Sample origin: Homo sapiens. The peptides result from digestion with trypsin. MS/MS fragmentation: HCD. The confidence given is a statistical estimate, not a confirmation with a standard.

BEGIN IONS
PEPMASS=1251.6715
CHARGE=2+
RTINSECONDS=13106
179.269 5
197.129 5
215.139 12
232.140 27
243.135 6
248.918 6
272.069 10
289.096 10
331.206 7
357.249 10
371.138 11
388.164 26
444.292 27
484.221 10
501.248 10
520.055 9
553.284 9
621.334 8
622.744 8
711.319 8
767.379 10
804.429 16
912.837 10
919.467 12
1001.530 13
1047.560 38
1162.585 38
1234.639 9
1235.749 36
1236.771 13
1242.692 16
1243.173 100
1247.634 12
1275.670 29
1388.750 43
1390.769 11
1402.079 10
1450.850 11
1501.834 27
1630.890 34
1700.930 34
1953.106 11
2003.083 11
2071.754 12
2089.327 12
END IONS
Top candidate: QC(+57.02)VLSTLAQLLLDKDC(+57.02)TVLVGR
Confidence in the match: 99%
Modifications: carbamidomethylation on C2 and carbamidomethylation on C16
Monoisotopic mass: 2501.3346 Da
Precursor error: -2.4 ppm
Explained intensity: 49%
From protein: Midasin (MDN1, Q9NU22)
Protein positions: 42-63
Organism: Homo sapiens
Measured neutral mass: 2501.328 Da
Peak assignments:
232.140: y2
331.206: y3
444.292: y4
804.429: y7
919.467: y8
1047.560: y9
1162.585: y10
1275.670: y11
1388.750: y12
1501.834: y13
1700.930: y15
289.096: b2
388.164: b3
501.248: b4
272.069: b2-NH3
371.138: b3-NH3
484.221: b4-NH3
197.129: int TL-H2O
215.139: int TL